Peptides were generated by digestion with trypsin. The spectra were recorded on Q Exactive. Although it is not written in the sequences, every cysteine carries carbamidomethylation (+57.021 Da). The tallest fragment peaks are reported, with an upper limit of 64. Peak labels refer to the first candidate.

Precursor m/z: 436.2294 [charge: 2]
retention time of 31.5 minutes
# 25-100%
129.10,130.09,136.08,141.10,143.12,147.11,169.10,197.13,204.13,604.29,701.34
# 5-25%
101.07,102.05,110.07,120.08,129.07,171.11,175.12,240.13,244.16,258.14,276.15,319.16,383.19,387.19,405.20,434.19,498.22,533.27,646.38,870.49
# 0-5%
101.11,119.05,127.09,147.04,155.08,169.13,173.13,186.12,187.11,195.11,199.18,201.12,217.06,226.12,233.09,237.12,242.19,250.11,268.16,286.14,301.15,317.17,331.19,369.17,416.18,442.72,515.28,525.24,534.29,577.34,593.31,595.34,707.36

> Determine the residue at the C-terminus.
K (lysine).

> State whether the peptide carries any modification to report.
Yep: deamidation on N7.

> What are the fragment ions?
147.11 y1 +K; 204.13 y2 +G; 319.16 y3 +N[Deamidated]; 434.19 y4 +D; 604.29 y6 +AV; 701.34 y7 +P; 171.11 b2 +GI; 268.16 b3 +P; 129.10 y1-H2O; 130.09 y1-NH3; 186.12 y2-H2O; 187.11 y2-NH3; 301.15 y3-H2O; 416.18 y4-H2O; 143.12 a2; 286.14 internal AVD; 383.19 internal PAVD; 498.22 internal PAVDN[Deamidated]; 101.11 immonium K

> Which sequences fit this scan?
GIPAVDN[Deamidated]GK
Estimated probability: 0.99

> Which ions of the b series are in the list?
b2 and b3.

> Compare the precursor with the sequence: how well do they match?
The theoretical m/z is 436.2296, which gives an error of -0.5 ppm.

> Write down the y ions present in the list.
y1, y2, y3, y4, y6 and y7.

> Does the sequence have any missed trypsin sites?
The peptide contains none.